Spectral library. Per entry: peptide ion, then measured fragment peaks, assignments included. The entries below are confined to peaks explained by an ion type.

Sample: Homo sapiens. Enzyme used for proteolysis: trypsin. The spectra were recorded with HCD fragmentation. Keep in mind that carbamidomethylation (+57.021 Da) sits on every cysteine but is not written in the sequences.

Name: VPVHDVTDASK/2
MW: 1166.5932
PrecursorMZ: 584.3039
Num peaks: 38
84.082 28 immonium K-NH3
110.072 28 immonium H
129.103 36 y_1-H2O
130.087 21 y_1-NH3
147.113 38 y_1
169.134 48 a_2
197.129 52 b_2
209.139 4 VH-CO internal
216.135 7 y_2-H2O
234.146 22 y_2
237.135 10 VH internal
253.094 8 HD internal
278.186 5 b_3-H2O
296.197 8 b_3
305.183 30 y_3
334.189 10 PVH internal
352.164 6 VHD internal
405.263 5 a_4
420.211 5 y_4
427.704 4 y_8-H2O^2
433.257 6 b_4
436.710 97 y_8^2
449.216 6 PVHD internal
486.245 19 y_9^2
521.259 10 y_5
525.766 13 y_10-H2O^2
534.771 100 y_10^2
548.284 11 b_5
575.303 7 precursor-H2O^2
620.327 15 y_6
647.352 4 b_6
735.353 35 y_7
854.397 4 y_8-H2O
863.426 11 b_8
872.412 44 y_8
934.461 5 b_9
971.477 21 y_9
1068.525 6 y_10
Assignment confidence: confident

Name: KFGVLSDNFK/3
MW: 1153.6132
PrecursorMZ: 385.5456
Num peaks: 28
84.082 65 immonium K-NH3
86.097 100 immonium L/I
87.056 9 immonium N
88.040 3 immonium D
120.081 20 immonium F
129.103 23 y_1-H2O
130.087 7 y_1-NH3
147.113 11 y_1
158.093 2 b_3-H2O^2
173.128 2 LS-CO internal
201.124 2 LS internal
203.066 3 SD internal
205.097 2 FG internal
230.077 3 DN internal
248.176 2 a_2
259.145 3 b_2-NH3
276.172 4 b_2
294.182 9 y_2
304.168 3 FGV internal
316.167 2 b_3-NH3
317.111 5 SDN internal
333.191 3 b_3
391.198 3 y_3-NH3
404.266 8 a_4
408.226 7 y_3
432.262 22 b_4
523.252 7 y_4
610.285 26 y_5
Assignment confidence: confident

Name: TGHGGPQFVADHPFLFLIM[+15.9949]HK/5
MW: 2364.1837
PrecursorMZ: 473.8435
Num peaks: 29
245.113 15 b_6-H2O^2
252.110 14 GHG internal
254.120 15 b_6^2
266.161 25 y_2-H2O
284.172 47 y_2
296.135 21 b_3
309.140 25 b_7-H2O^2
309.637 23 b_7-NH3^2
324.131 58 ADH internal
358.216 17 PFL internal
367.210 23 y_3-CH4SO
382.184 18 a_5
392.168 27 b_5-H2O
410.178 100 b_5
423.200 18 VADH internal
431.207 50 y_3
480.295 31 y_4-CH4SO
507.234 13 b_6
544.292 62 y_4
593.377 24 y_5-CH4SO
635.289 46 b_7
657.376 49 y_5
716.327 13 b_14-NH3^2
742.894 25 y_12^2
743.392 32 y_12^2 isotope
782.365 14 b_8
792.425 14 y_13^2
804.444 28 y_6
1161.649 39 y_9
Assignment confidence: confident